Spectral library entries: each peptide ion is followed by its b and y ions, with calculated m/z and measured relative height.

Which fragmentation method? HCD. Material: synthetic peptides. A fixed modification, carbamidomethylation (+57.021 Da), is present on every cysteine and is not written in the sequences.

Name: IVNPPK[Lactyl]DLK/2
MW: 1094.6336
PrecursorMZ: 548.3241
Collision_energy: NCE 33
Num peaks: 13
147.113 8 y(1)
213.160 33 b(2)
260.197 13 y(2)
327.203 8 b(3)
336.700 6 y(5) 2+
375.224 3 y(3)
385.226 18 y(6) 2+
442.248 3 y(7) 2+
575.340 4 y(4)
672.393 35 y(5)
769.445 100 y(6)
883.488 51 y(7)
982.557 6 y(8)

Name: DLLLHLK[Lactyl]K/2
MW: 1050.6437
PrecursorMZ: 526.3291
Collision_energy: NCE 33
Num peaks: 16
147.113 21 y(1)
229.118 100 b(2)
299.190 23 y(4) 2+
342.202 36 b(3)
347.229 47 y(2)
355.732 20 y(5) 2+
412.274 29 y(6) 2+
455.286 3 b(4)
460.313 59 y(3)
468.816 10 y(7) 2+
592.345 13 b(5)
597.372 87 y(4)
705.429 8 b(6)
710.456 75 y(5)
823.540 52 y(6)
905.545 5 b(7)

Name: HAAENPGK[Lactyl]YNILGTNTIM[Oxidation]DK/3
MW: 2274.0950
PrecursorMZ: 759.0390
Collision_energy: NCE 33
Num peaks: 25
147.113 23 y(1)
209.103 26 b(2)
262.140 7 y(2)
280.140 6 b(3)
409.175 40 y(3)
409.183 40 b(4)
439.212 34 b(8) 2+
520.743 10 b(9) 2+
522.259 9 y(4)
523.226 69 b(5)
577.765 12 b(10) 2+
623.307 8 y(5)
634.307 28 b(11) 2+
677.300 34 b(7)
737.350 10 y(6)
838.398 14 y(7)
877.416 100 b(8)
877.429 100 b(16) 2+
895.419 92 y(8)
1008.503 58 y(9)
1040.480 24 b(9)
1154.522 49 b(10)
1235.630 9 y(11)
1267.607 12 b(11)
1398.693 5 y(12)

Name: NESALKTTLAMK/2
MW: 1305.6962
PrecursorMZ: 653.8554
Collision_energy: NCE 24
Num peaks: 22
147.113 32 y(1)
244.093 48 b(2)
278.153 31 y(2)
331.125 14 b(3)
349.190 17 y(3)
402.162 18 b(4)
462.274 4 y(4)
488.797 6 y(9) 2+
515.246 15 b(5)
532.313 100 y(10) 2+
563.322 10 y(5)
596.834 20 y(11) 2+
643.341 4 b(6)
664.370 44 y(6)
744.389 6 b(7)
792.465 41 y(7)
845.436 4 b(8)
905.549 37 y(8)
958.520 8 b(9)
1029.557 25 b(10)
1063.618 54 y(10)
1160.598 18 b(11)

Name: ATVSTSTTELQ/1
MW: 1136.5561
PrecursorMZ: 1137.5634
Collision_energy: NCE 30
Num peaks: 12
147.076 63 y(1)
173.092 27 b(2)
260.160 100 y(2)
359.193 30 b(4)
389.203 27 y(3)
460.240 23 b(5)
591.298 29 y(5)
648.320 25 b(7)
678.330 28 y(6)
878.410 33 b(9)
965.479 26 y(9)
991.494 34 b(10)

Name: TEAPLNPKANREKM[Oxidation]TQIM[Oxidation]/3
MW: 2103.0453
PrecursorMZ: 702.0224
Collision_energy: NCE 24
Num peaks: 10
166.053 17 y(1)
231.098 72 b(2)
302.135 28 b(3)
739.876 22 y(12) 2+
796.898 17 y(13) 2+
853.440 6 y(14) 2+
901.966 100 y(15) 2+
913.465 6 b(16) 2+
937.485 67 y(16) 2+
970.007 11 b(17) 2+

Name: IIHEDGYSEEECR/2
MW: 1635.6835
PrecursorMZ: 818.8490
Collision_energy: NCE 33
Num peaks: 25
175.119 8 y(1)
227.175 2 b(2)
335.150 20 y(2)
364.234 38 b(3)
464.192 9 y(3)
493.277 6 b(4)
593.235 10 y(4)
608.304 5 b(5)
665.325 2 b(6)
705.765 100 y(11) 2+
722.277 6 y(5)
762.307 6 y(12) 2+
809.309 23 y(6)
828.389 2 b(7)
915.421 1 b(8)
972.373 9 y(7)
1029.394 58 y(8)
1044.463 1 b(9)
1144.421 72 y(9)
1173.506 1 b(10)
1273.464 78 y(10)
1302.548 1 b(11)
1410.523 24 y(11)
1462.579 1 b(12)
1523.607 1 y(12)